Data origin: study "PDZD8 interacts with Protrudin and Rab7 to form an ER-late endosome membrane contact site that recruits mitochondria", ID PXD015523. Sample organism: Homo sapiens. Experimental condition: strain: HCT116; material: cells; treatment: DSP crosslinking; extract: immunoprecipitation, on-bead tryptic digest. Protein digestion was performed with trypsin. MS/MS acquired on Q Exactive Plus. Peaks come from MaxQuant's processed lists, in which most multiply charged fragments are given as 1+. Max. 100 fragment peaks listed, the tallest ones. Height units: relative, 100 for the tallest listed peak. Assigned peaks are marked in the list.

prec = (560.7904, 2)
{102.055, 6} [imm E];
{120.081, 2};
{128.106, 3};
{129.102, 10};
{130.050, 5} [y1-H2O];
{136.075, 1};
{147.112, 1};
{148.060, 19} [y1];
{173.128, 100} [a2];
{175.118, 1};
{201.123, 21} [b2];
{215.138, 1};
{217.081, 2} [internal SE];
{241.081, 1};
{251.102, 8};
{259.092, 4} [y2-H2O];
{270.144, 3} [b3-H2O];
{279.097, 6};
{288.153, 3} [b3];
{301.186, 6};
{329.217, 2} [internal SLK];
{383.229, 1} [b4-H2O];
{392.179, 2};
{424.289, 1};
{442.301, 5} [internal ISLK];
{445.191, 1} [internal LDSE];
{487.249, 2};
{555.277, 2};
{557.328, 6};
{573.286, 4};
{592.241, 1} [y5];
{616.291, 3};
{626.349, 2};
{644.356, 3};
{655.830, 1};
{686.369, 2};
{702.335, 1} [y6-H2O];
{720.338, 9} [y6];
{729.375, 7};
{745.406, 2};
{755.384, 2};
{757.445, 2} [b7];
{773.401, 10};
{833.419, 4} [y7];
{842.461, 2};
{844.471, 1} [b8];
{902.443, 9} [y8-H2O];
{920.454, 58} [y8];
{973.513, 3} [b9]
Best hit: SISLKLDSEE
Confidence: 98%
Other candidates: none
PTMs: none | Theoretical neutral mass: 1119.5659 Da | Error: +0.3 ppm | Bonds covered: 7 of 9 | Organism: Homo sapiens | Neutral mass: 1119.566 Da